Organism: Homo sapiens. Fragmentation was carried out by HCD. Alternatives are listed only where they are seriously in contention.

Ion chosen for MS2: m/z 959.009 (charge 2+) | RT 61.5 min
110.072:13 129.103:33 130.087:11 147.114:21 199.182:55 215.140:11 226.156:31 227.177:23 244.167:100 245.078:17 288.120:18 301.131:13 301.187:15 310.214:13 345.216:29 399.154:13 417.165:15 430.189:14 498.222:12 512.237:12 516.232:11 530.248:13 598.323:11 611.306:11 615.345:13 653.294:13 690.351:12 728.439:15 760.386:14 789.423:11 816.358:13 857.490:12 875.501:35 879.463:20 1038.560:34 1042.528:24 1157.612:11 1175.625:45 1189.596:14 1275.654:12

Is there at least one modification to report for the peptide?
No modification to report.

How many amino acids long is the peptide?
It contains 17 residues.

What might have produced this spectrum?
IITADEVHYFLQAATPK (99%)

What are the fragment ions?
147.114 is y1+ | 244.167 is y2+ | 345.216 is y3+ | 615.345 is y6+ | 728.439 is y7+ | 875.501 is y8+ | 1038.560 is y9+ | 1175.625 is y10+ | 227.177 is b2+ | 879.463 is b8+ | 1042.528 is b9+ | 1189.596 is b10+ | 129.103 is y1-H2O+ | 130.087 is y1-NH3+ | 226.156 is y2-H2O+ | 598.323 is y6-NH3+ | 857.490 is y8-H2O+ | 1157.612 is y10-H2O+ | 310.214 is b3-H2O+ | 199.182 is a2+ | 215.140 is int. IT | 245.078 is int. DE | 288.120 is int. TAD | 301.131 is int. HY | 417.165 is int. TADE | 110.072 is imm H

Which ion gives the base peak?
Peak at m/z 244.167, assigned y2+: the last 2 residues (PK), charge 1+.

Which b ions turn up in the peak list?
b2, b8, b9 and b10.